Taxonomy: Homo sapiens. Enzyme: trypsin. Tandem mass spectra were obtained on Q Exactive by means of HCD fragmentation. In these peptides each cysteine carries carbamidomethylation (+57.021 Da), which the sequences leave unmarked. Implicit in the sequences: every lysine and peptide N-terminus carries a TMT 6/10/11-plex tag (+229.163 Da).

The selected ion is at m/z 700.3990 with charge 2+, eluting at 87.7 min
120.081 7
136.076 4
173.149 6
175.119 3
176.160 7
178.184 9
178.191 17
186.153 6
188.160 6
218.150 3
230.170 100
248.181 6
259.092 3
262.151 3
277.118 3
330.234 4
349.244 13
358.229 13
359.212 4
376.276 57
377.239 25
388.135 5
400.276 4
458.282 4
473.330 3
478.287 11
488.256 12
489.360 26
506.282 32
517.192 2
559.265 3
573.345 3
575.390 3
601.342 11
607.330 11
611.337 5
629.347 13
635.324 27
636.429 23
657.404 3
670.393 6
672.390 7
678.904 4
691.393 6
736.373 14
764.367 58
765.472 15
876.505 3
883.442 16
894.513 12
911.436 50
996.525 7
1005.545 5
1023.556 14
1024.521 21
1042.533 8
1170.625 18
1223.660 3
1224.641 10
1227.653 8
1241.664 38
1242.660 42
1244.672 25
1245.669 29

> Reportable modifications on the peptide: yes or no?
No modifications to list.

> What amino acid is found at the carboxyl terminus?
That is lysine (K).

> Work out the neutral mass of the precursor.
M = (m/z − 1.00728) × 2 = 1398.783 Da.

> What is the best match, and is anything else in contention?
FEEEFIK (confident, 99%)

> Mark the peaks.
y1: 376.276
y2: 489.360
y3: 636.429
y4: 765.472
y5: 894.513
y6: 1023.556
b1: 377.239
b2: 506.282
b3: 635.324
b4: 764.367
b5: 911.436
b6: 1024.521
y5-H2O: 876.505
y6-H2O: 1005.545
a1: 349.244
a2: 478.287
a3: 607.330
a4: 736.373
a5: 883.442
a6: 996.525
p-H2O(2+): 691.393
internal-EE: 259.092
internal-EF: 277.118
internal-EEE: 388.135
Imm-F: 120.081
tag ion: 230.170

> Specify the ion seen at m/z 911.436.
The peak at m/z 911.436 is b5: the first 5 residues (FEEEF), charge 1+.

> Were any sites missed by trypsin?
Count: 0.

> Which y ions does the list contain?
y1, y2, y3, y4, y5 and y6.